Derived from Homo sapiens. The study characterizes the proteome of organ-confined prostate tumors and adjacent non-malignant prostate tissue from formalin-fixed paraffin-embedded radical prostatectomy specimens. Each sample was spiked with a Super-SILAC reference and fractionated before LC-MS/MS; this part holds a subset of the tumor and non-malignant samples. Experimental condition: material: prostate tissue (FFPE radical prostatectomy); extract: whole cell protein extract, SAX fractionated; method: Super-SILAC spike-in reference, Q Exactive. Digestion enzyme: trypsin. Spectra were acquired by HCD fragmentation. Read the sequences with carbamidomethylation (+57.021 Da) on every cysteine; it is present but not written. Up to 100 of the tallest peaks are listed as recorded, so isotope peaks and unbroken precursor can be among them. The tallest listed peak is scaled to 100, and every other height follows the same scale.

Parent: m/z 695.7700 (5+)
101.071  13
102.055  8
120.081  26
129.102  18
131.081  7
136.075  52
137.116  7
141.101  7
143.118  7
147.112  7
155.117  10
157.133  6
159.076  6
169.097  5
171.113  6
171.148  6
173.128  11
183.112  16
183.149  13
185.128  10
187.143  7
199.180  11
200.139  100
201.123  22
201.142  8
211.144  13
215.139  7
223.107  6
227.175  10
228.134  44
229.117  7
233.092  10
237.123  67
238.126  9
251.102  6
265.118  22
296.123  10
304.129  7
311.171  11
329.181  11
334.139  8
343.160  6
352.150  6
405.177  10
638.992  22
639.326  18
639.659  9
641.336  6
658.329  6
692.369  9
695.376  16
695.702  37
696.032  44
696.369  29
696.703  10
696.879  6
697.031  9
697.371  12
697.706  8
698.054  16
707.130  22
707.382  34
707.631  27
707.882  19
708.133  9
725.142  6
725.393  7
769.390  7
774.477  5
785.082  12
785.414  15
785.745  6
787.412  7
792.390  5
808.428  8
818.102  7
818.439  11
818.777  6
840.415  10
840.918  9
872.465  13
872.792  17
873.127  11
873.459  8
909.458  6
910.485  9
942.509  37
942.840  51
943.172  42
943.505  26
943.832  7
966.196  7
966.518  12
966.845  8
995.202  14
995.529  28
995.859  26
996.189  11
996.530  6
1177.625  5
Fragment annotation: 101.071 Imm-Q, 102.055 Imm-E, 129.102 y1-18, 136.075 Imm-Y, 147.112 y1, 200.139 a2, 201.142 a2 isotope, 228.134 b2, 311.171 b3-18, 329.181 b3, 334.139 internal TYS-18, 352.150 internal TYS, 641.336 y5, 692.369 p-17(5+), 769.390 y6, 785.082 y20(3+), 785.414 y20(3+) isotope, 785.745 y20(3+) 2nd isotope, 818.102 y21(3+), 818.439 y21(3+) isotope, 818.777 y21(3+) 2nd isotope, 872.465 y22(3+), 872.792 y22(3+) isotope, 873.127 y22(3+) 2nd isotope, 873.459 y22(3+) 3rd isotope, 942.509 y24(3+), 942.840 y24(3+) isotope, 943.172 y24(3+) 2nd isotope, 943.505 y24(3+) 3rd isotope, 966.196 y25(3+), 995.202 y26(3+), 995.529 y26(3+) isotope, 995.859 y26(3+) 2nd isotope, 996.189 y26(3+) 3rd isotope
Match: NLTYSAPLYVDITKTVIKEGEEQLQTQHQK (confidence 99%)
Molecular formula: C154H248N40O51; Calculated monoisotopic mass: 3473.8042 Da; Matched intensity: 44%; Protein: DNA-directed RNA polymerase II subunit RPB2 (POLR2B, P30876); Species: Homo sapiens; Neutral mass: 3473.814 Da; Order not shown by the fragments: N1-L2, P7-L8, D11-L24, T26-Q29